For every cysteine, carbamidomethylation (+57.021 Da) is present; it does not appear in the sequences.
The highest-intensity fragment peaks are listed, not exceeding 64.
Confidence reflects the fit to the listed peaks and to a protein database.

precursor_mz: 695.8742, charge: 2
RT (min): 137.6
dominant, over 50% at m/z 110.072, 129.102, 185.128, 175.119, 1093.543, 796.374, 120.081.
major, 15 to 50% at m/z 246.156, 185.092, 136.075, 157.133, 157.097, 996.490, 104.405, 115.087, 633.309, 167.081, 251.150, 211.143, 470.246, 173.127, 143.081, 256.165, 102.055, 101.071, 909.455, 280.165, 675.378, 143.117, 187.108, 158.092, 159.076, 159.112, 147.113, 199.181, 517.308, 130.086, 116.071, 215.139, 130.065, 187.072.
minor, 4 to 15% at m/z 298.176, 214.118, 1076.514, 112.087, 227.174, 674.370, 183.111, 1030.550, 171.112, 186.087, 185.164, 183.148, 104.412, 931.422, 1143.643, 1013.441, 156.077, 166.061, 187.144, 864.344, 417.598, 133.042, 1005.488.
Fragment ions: 175.119: y(1) +R, 246.156: y(2) +A, 470.246: y(4) +SH, 633.309: y(5) +Y, 796.374: y(6) +Y, 909.455: y(7) +I, 996.490: y(8) +S, 1093.543: y(9) +P, 185.128: b(2) +LA, 158.092: y(1)-NH3, 1076.514: y(9)-NH3, 157.133: a(2), 157.097: internal PS-CO, 167.081: internal PS-H2O, 183.148: internal LP-CO, 185.092: internal PS, 211.143: internal LP, 280.165: internal LPS-H2O, 298.176: internal LPS, 110.072: Imm-H, 112.087: Imm-R-NH3, 136.075: Imm-Y
Ranked matches:
#1 LALPSIYYSHAR: high
Modified residues: none
Molecular formula: C65H99N17O17
Calculated mass: 1389.7405 Da
Error: -4.8 ppm
Explained intensity: 52%
Bonds covered: 9 of 11
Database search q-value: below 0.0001
Protein: Sulfate adenylyltransferase subunit 2 (cysD, A0ABR4RA44)
Order not fixed by the main ion series: L1-A2, S9-H10

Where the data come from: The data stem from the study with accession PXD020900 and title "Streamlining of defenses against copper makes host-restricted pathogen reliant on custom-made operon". The sample derives from Bordetella bronchiseptica. The sample: material: cells; medium: Stainer-Scholte medium. The protein sample was treated with trypsin for digestion. Acquired on Q Exactive.